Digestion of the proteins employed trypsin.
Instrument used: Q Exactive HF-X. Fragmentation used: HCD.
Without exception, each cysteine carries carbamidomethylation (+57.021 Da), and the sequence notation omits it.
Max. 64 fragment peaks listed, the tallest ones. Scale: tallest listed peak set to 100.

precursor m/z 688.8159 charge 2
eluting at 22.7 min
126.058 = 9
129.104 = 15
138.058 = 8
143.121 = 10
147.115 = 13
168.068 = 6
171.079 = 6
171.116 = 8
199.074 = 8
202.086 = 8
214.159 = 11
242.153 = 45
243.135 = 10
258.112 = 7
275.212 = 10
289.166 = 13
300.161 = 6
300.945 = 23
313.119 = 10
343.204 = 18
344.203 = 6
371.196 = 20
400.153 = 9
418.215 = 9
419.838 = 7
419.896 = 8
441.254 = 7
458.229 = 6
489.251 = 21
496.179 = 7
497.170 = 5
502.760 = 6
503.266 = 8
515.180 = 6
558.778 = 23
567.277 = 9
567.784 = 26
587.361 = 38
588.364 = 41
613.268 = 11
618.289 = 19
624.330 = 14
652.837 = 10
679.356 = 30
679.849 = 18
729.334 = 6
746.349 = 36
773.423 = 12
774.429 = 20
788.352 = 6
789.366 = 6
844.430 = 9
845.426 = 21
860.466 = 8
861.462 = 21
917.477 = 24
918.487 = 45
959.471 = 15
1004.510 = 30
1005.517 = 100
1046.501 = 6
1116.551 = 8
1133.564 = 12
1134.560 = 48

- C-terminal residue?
  It is arginine (R).

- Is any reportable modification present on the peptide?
  No reportable modification.

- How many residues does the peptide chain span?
  The peptide has 12 residues.

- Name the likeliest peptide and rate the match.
  ESNSNVQEAENR
Assignment confidence: 99%

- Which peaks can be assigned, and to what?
  y6 (746.35) | y7 (845.43) | y4 (489.25) | y5 (618.29) | y8 (959.47) | y2 (289.17) | b6-H2O (613.27) | b3-H2O (313.12) | y3 (418.22) | b4-H2O (400.15) | b2-H2O (199.07) | y6-NH3 (729.33) | y9 (1046.50) | b5-NH3 (515.18)